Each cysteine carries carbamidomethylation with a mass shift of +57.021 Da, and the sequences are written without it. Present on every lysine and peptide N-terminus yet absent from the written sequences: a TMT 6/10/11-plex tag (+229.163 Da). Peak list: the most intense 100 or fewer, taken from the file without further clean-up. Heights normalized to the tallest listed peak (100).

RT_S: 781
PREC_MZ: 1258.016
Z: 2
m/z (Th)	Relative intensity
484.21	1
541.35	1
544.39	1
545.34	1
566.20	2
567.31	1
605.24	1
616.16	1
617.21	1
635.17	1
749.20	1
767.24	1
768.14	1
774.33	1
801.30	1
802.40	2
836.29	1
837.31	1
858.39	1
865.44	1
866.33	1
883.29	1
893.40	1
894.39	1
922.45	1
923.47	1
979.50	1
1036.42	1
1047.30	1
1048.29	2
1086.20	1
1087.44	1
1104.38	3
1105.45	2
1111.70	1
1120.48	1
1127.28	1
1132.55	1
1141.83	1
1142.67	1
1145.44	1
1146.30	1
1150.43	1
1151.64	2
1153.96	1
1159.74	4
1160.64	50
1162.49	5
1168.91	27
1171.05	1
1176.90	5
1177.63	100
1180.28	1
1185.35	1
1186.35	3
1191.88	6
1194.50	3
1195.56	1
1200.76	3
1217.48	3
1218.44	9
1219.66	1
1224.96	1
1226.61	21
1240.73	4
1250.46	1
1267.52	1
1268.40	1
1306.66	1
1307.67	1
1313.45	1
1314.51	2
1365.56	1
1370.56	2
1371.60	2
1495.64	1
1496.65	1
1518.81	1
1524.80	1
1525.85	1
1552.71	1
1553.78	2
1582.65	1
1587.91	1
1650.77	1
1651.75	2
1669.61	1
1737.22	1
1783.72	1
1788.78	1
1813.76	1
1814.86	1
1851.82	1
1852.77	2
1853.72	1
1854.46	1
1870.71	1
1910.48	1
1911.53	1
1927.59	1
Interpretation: NM[+15.9949]GGPYGGGNYGPGGS[+79.9663]GGSGGYGGR
Reliability: low
Lower-ranked matches: NM[+15.9949]GGPYGGGNYGPGGSGGS[+79.9663]GGYGGR - very low
Protein: Heterogeneous nuclear ribonucleoproteins A2/B1 (HNRNPA2B1, P22626)
Residues: 326-350
Organism: Homo sapiens
Observed mass: 2514.017 Da
Explained peaks (best match): 1104.38 = y14-H3PO4 | 1048.29 = y12 | 566.20 = y6 | 1105.45 = y14-H3PO4 13C | 1553.78 = a15 | 567.31 = y6 13C

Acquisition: Species of origin: Homo sapiens. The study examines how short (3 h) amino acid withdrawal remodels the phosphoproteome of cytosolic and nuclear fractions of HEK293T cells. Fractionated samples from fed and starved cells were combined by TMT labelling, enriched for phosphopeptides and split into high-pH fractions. Conditions of this sample: strain: HEK293T; material: cells; extract: phosphopeptide enrichment (Fe-NTA); fraction: 4. Peptides were generated by digestion with trypsin. Peptides were fragmented with CID and the spectra were recorded on Orbitrap Fusion Lumos. MS2 resolution: low (0.5 m/z tolerance).